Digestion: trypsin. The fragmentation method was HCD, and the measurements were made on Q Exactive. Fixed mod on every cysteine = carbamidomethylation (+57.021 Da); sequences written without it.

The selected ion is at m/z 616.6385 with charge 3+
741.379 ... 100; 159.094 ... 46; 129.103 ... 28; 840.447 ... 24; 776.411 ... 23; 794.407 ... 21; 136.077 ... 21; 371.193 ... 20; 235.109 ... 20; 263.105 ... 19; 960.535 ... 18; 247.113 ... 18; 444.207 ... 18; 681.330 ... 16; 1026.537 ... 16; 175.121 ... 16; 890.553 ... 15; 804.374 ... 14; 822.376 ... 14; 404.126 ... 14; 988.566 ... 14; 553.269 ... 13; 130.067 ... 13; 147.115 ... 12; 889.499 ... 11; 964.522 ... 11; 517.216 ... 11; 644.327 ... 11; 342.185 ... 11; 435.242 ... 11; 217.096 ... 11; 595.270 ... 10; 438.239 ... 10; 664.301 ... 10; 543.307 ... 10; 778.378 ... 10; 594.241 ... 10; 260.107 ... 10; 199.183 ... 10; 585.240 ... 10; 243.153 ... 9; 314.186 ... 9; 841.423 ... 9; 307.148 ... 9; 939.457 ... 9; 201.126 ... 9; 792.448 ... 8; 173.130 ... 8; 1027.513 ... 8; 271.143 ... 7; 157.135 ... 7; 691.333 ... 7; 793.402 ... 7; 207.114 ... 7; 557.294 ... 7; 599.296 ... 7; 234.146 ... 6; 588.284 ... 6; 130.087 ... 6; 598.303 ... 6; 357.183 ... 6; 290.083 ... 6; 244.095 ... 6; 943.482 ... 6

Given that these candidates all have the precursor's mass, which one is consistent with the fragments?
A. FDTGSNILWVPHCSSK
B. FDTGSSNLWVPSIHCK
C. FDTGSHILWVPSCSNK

Candidate B.

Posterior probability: 0.99
Explained peaks: y(1)-H2O = 129.10 | y(1)-NH3 = 130.09 | y(1) = 147.12 | imm. W = 159.09 | a(2) = 235.11 | b(2) = 263.11 | y(2) = 307.15 | y(6) 2+ = 371.19 | PSIH internal = 435.24 | y(3) = 444.21 | y(4) = 557.29 | PSIHC internal = 595.27 | y(5) = 644.33 | y(6) = 741.38 | y(14) 2+ = 793.40 | b(8) = 822.38 | y(7) = 840.45 | y(8) = 1026.54